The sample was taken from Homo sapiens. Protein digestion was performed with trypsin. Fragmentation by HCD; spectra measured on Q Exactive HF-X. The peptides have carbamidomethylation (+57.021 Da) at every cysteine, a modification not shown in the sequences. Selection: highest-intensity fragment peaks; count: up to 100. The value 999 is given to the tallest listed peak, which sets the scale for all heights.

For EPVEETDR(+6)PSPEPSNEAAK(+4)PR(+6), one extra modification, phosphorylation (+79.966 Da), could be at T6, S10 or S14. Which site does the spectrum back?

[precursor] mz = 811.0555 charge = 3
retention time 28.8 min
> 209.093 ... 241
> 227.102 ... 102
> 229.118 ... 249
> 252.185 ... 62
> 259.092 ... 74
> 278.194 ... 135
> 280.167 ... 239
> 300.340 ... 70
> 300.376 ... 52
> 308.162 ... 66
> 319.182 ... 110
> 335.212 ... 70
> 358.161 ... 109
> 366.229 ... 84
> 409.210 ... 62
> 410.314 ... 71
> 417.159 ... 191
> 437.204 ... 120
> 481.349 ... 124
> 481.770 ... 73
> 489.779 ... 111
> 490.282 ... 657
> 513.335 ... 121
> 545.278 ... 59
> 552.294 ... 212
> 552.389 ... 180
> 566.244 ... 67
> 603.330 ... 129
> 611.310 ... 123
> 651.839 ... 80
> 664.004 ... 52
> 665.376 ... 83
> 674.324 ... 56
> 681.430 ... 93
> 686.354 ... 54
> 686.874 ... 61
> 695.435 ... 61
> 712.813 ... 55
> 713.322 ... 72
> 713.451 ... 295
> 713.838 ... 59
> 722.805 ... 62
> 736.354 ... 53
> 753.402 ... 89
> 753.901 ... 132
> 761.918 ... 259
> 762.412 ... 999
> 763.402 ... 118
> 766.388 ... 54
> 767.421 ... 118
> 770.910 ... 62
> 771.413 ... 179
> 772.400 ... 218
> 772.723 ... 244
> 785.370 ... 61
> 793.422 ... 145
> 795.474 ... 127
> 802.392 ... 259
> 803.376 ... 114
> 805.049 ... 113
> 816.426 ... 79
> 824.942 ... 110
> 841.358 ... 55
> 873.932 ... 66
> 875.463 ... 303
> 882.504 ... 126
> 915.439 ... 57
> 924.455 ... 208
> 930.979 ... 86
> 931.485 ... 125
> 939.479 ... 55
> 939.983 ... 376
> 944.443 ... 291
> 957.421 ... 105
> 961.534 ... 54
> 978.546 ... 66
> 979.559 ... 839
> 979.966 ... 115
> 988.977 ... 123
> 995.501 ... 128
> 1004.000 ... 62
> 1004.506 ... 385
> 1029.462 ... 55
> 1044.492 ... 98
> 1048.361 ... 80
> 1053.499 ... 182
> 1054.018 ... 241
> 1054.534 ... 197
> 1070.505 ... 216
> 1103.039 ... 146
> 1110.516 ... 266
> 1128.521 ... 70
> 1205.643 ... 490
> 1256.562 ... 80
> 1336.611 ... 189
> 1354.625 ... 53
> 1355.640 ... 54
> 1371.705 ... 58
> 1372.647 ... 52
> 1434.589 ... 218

Ion(s) y14^2 at 816.426, y15^2 at 873.932 and y12 at 1372.647: match for S10, no match for T6. The site that agrees with y9^2 at 490.282, y9 at 979.559 and y11 at 1205.643 is S10 and not S14. Assigned site S10: EPVEETDR(+6)PS(ph)PEPSNEAAK(+4)PR(+6).

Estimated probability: 99%
Annotated peaks: y9 at 979.559 | y9^2 at 490.282 | y11 at 1205.643 | y18-H3PO4^2 at 1004.506 | y17-H3PO4^2 at 939.983 | y16-H3PO4^2 at 875.463 | b8-H2O at 944.443 | int VE at 229.118 | b2-H2O at 209.093 | b12-H2O at 1434.589 | y16^2 at 924.455 | y18^2 at 1053.499 | y5 at 552.389 | y19^2 at 1103.039 | y2 at 278.194 | y11^2 at 603.330 | y7 at 795.474 | y8 at 882.504 | y4 at 481.349 | y17^2 at 988.977 | b4-H2O at 437.204 | y14-H3PO4^2 at 767.421 | y17-H2O^2 at 979.966 | precursor-H2O^3 at 805.049 | y15-H3PO4^2 at 824.942 | int VEE at 358.161 | b2 at 227.102 | y18-H2O^2 at 1044.492 | y6 at 681.430 | y14^2 at 816.426 | int EE at 259.092 | y9-NH3^2 at 481.770 | y3 at 410.314 | b10-H3PO4 at 1128.521 | b5-H2O at 566.244 | y15^2 at 873.932 | b3-H2O at 308.162 | y12-NH3 at 1355.640 | b12-H3PO4 at 1354.625 | y12 at 1372.647